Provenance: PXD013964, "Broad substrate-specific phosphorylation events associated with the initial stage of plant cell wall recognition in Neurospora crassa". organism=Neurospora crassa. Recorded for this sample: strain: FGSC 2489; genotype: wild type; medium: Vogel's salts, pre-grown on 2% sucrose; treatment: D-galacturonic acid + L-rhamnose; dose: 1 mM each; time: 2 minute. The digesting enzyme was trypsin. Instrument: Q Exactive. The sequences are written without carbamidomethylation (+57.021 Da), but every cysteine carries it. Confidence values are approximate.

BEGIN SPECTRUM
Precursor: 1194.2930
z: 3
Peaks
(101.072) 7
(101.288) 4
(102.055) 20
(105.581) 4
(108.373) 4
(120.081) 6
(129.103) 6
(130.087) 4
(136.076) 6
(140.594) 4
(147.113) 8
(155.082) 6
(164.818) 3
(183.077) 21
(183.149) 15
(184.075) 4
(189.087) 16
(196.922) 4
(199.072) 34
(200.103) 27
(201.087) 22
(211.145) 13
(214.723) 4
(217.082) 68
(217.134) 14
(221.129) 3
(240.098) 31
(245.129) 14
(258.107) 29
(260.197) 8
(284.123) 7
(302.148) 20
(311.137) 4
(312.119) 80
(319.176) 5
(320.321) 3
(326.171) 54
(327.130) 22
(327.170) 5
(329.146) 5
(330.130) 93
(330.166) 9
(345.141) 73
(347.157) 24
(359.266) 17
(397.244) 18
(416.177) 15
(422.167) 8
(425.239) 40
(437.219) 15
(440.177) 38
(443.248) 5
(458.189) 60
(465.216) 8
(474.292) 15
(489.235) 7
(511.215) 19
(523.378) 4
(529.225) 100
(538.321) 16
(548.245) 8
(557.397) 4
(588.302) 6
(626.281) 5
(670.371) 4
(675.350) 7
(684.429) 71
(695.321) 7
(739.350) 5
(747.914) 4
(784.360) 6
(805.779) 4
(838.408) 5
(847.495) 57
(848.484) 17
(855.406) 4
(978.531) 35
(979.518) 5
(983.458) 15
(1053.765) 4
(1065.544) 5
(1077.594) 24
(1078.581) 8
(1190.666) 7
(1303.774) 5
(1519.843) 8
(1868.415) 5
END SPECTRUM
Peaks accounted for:
b5: 529.225
b3: 330.130
b3-H2O: 312.119
internal SEQ: 345.141
y6: 684.429
internal SE: 217.082
b4: 458.189
y7: 847.495
internal PLD: 326.171
internal PLDV: 425.239
b4-H2O: 440.177
y8: 978.531
internal SE-H2O: 199.072
internal EQ-H2O: 240.098
internal EQ: 258.107
internal QA: 200.103
y9: 1077.594
b2: 201.087
internal SEQ-H2O: 327.130
b2-H2O: 183.077
imm. E: 102.055
internal PFG: 302.148
b5-H2O: 511.215
y3: 359.266
internal SE-CO: 189.087
internal PLDVL: 538.321
y4: 474.292
internal SEQA: 416.177
internal PL-CO: 183.149
internal PF-CO: 217.134
internal PF: 245.129
internal PL: 211.145
internal SEI: 330.166
y1: 147.113
y13: 1519.843
y2: 260.197
internal PFGY: 465.216
internal PLPFGY: 675.350
imm. Q: 101.072
internal YPLD: 489.235
imm. F: 120.081
imm. Y: 136.076
y1-H2O: 129.103
internal EQA: 329.146
y11: 1303.774
internal SEIL: 443.248
b6: 626.281
y1-NH3: 130.087
internal EQA-H2O: 311.137
Best hit: (ac)-ASEQAPLPFGYTFAAGAIAGVSEILVMYPLDVLK (confidence 99%)
Modified residues: acetylation on the N-terminus; Explained intensity: 84%; Organism: Neurospora crassa; Residues the ladder does not order: A1-S2, L7-V21, S22-E23, P29-L30